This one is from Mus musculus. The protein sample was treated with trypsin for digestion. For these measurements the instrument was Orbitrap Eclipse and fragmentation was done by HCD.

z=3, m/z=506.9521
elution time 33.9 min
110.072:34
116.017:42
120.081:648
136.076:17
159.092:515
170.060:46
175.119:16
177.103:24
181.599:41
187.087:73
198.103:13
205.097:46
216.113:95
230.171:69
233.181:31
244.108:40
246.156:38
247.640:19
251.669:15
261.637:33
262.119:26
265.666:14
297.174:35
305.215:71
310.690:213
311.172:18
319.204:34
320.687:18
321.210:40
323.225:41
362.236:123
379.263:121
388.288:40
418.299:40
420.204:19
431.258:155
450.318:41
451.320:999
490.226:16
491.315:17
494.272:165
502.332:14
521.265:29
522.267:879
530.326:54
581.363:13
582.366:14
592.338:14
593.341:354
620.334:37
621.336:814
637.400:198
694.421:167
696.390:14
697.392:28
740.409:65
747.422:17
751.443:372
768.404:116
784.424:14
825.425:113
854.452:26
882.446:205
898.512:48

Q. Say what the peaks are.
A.
451.320 y1
522.267 b2
621.336 b3
120.081 F immonium
159.092 W immonium
751.443 y4
593.341 a3
310.690 y2-NH3++
882.446 b6
637.400 y2
694.421 y3
494.272 a2
362.236 b1
768.404 b4
825.425 b5
216.113 int(GW-CO)
305.215 intact tag
740.409 a4
898.512 y5
205.097 int(FG)
244.108 int(GW)
319.204 y2++
262.119 int(FGG)
854.452 a6
177.103 int(FG-CO)

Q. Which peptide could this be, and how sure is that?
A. (+304.21)-GC(+57.02)VFGGWK(+304.21)
Confidence in the match: very high

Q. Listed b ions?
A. b1, b2, b3, b4, b5 and b6.

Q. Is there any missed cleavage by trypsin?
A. Zero.

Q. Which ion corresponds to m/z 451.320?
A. m/z 451.320 represents y1, namely the last residue (K), charge 1+.